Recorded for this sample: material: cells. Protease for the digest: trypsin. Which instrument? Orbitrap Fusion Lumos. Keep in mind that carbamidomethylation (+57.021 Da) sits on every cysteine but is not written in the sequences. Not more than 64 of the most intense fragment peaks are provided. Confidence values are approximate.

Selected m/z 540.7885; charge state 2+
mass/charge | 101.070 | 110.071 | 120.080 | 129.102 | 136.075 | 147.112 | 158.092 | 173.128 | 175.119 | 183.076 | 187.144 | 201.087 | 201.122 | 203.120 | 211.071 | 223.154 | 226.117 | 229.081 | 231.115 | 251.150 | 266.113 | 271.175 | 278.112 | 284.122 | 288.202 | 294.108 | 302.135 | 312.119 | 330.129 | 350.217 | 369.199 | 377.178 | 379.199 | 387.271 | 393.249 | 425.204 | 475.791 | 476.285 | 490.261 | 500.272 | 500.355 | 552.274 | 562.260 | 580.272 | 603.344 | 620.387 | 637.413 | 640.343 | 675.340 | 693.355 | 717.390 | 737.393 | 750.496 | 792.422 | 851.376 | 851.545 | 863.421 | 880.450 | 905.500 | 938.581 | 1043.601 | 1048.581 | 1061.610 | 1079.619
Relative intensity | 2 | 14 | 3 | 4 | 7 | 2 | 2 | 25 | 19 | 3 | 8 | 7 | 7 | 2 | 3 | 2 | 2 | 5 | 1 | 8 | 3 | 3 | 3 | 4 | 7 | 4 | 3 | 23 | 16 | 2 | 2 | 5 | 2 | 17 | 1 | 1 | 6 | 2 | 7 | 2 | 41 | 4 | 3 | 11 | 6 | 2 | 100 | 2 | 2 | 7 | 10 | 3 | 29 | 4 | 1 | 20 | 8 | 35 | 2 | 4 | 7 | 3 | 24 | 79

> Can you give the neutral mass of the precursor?
In daltons, 1079.562, from (m/z − 1.00728) × 2.

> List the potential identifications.
TVYNLLSDR (high)

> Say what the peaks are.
{"imm. Y": 136.08, "y1-17": 158.09, "a2": 173.13, "y1": 175.12, "b2": 201.12, "y3": 377.18, "y4": 490.26, "y5": 603.34, "y6": 717.39, "y7-17": 863.42, "y7": 880.45}